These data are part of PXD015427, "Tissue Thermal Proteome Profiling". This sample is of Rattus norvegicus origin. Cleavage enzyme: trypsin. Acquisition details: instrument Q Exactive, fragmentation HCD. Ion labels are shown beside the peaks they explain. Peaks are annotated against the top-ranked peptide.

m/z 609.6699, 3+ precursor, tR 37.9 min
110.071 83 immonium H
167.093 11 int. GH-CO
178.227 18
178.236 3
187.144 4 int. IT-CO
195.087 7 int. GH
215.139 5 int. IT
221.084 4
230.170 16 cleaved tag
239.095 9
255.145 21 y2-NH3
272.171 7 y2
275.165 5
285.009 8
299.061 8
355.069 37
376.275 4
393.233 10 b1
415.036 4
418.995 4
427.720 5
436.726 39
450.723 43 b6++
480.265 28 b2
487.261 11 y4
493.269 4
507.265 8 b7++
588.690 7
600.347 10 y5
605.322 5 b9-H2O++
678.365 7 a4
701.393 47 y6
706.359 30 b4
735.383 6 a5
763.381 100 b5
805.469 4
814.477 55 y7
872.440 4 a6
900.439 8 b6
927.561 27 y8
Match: [+229.1629]-YSPEGHLITLSQPR
Certainty: firm
Elemental formula: C79[13C]4H132N21[15N]O24 | Error: -0.6 ppm | Explained intensity: 77% | Cleavages seen: 10 of 13 | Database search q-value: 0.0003 | Observed mass: 1825.988 Da | Order taken from the database: P3-E4, S11-Q12, P13-R14